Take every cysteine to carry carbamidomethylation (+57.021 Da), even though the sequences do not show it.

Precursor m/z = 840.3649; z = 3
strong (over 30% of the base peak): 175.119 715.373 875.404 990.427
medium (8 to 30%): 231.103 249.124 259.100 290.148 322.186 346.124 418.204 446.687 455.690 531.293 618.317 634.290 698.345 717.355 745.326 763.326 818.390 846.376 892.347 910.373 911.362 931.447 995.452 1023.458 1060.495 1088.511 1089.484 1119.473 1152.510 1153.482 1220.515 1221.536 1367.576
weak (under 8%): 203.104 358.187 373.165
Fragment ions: y1 +R at 175.119 | y2 +D at 290.148 | y3 +Q at 418.204 | y4 +L at 531.293 | y5 +S at 618.317 | y6 +P at 715.373 | y6²⁺ at 358.187 | y7 +C at 875.404 | y8 +D at 990.427 | y9 +E at 1119.473 | y10 +T at 1220.515 | y11 +F at 1367.576 | b6 at 763.326 | b7 +M(ox) at 910.373 | b7²⁺ at 455.690 | b8 +I at 1023.458 | b9 +E at 1152.510 | y6-NH3 at 698.345 | b6-H2O at 745.326 | b6-H2O²⁺ at 373.165 | b7-CH4SO at 846.376 | b7-H2O at 892.347 | b7-H2O²⁺ at 446.687 | int(FT) at 249.124 | int(TED) at 346.124
Sequence: EEYRGQM(ox)IEFTEDCPSLQDR
Posterior probability: 99%
Could also be: none close
Chemical formula: C104H159N29O40S2
Monoisotopic mass: 2518.0741 Da
Mass error: -0.5 ppm
Share of listed intensity explained: 77%
Cleavages seen: 14 of 19
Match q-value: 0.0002
Organism: Mus musculus
Neutral mass: 2518.073 Da

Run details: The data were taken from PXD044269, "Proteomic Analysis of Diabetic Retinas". Sample from Mus musculus. Sample details: strain: C57BL/6J; material: retina; extract: global proteome (no glycan enrichment). The protein sample was treated with trypsin for digestion. Mass spectrometer LTQ Orbitrap Velos, fragmentation HCD.